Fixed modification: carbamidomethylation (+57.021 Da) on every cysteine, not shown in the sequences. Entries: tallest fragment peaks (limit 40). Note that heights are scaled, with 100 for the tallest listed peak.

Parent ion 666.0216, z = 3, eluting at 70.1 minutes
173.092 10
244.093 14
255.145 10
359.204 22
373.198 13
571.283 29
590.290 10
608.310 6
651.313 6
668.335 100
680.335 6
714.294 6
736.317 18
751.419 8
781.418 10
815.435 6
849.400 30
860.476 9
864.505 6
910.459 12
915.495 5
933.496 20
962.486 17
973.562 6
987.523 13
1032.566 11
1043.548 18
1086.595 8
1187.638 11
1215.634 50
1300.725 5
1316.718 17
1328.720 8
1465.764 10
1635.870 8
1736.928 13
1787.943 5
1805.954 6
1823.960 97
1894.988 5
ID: YSGKFVVEVDTPGSKLNR
Est. probability: 0.60
Alternative assignments: another sequence or form 0.40
Measured neutral mass: 1995.043 Da
Ion assignments: 608.310 -> y11++; 781.418 -> b7; 910.459 -> b8; 987.523 -> y9; 1086.595 -> y10; 1215.634 -> y11

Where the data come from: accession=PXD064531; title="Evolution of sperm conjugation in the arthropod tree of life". Sample details: organism: Cuerna striata; material: spermatostyles (pooled from several males); extract: SDS-PAGE gel slice, in-gel tryptic digest; fraction: gel slice 2. Cleavage enzyme: trypsin. The spectra were recorded on Orbitrap Fusion Lumos.